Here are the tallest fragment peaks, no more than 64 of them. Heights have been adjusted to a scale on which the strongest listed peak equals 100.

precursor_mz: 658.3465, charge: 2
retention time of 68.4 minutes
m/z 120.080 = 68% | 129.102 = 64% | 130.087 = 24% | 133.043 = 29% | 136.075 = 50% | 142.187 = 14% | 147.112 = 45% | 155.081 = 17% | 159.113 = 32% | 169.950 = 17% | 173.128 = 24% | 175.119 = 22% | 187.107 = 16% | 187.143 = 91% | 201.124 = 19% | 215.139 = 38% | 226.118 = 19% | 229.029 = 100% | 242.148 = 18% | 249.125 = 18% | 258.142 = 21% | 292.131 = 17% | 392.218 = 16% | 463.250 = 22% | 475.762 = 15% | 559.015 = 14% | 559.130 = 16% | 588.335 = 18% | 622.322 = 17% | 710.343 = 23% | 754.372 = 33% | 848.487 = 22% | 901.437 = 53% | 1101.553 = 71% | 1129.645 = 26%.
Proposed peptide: TLSIFYQAGTSK (0.99)
Calculated mass: 1314.6820 Da
Error: -2.7 ppm
Matched intensity: 56%
Taxon: Homo sapiens
Precursor neutral mass: 1314.678 Da
What each peak is: 187.143 = a2 | 1101.553 = y10 | 120.080 = imm. F | 129.102 = y1-H2O | 901.437 = y8 | 136.075 = imm. Y | 147.112 = y1 | 215.139 = b2 | 754.372 = y7 | 130.087 = y1-NH3 | 173.128 = int(LS-CO) | 463.250 = y5 | 201.124 = int(LS) | 292.131 = int(YQ)

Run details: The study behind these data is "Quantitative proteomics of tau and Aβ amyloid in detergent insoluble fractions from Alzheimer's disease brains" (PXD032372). Taxonomy: Homo sapiens. Experimental condition: material: frontal cortex; clinical group: Alzheimer's disease. Proteolysis: trypsin. Fragmentation by HCD; spectra measured on Orbitrap Eclipse.